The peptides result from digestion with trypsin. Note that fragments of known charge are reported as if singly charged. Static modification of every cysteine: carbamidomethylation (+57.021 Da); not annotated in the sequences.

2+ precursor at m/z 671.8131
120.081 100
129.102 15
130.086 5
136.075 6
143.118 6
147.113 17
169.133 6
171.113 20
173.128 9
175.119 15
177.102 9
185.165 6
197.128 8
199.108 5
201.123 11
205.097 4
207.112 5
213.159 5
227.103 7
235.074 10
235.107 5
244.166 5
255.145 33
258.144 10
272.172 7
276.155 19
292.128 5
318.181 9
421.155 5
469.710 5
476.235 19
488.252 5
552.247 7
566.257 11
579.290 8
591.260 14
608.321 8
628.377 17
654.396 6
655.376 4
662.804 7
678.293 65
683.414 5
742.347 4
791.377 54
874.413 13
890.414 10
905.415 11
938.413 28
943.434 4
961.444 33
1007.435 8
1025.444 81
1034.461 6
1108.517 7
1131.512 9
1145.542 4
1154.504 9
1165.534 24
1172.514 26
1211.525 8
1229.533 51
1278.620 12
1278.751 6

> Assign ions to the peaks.
147.113 → y1 +K
276.155 → y2 +E
476.235 → y4 +AE
591.260 → y5 +D
678.293 → y6 +S
791.377 → y7 +I
469.710 → y8^2 +M(+15.99)
1025.444 → y9 +S
1172.514 → y10 +F
1229.533 → y11 +G
171.113 → b2 +IG
318.181 → b3 +F
552.247 → b5 +SM(+15.99)
129.102 → y1-H2O
130.086 → y1-NH3
258.144 → y2-H2O
874.413 → y8-CH4SO
961.444 → y9-CH4SO
1007.435 → y9-H2O
1108.517 → y10-CH4SO
1154.504 → y10-H2O
1165.534 → y11-CH4SO
1211.525 → y11-H2O
488.252 → b5-CH4SO
143.118 → a2
662.804 → prec-H2O^2
173.128 → internal-IS-CO
177.102 → internal-GF-CO
201.123 → internal-IS
205.097 → internal-GF
207.112 → internal-FS-CO
235.074 → internal-SM(+15.99)
235.107 → internal-FS
292.128 → internal-GFS
120.081 → Imm-F

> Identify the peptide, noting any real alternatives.
IGFSM(+15.99)ISDAEEK
Conf.: confident, 99%

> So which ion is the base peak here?
The ion Imm-F accounts for m/z 120.081: the immonium ion of phenylalanine.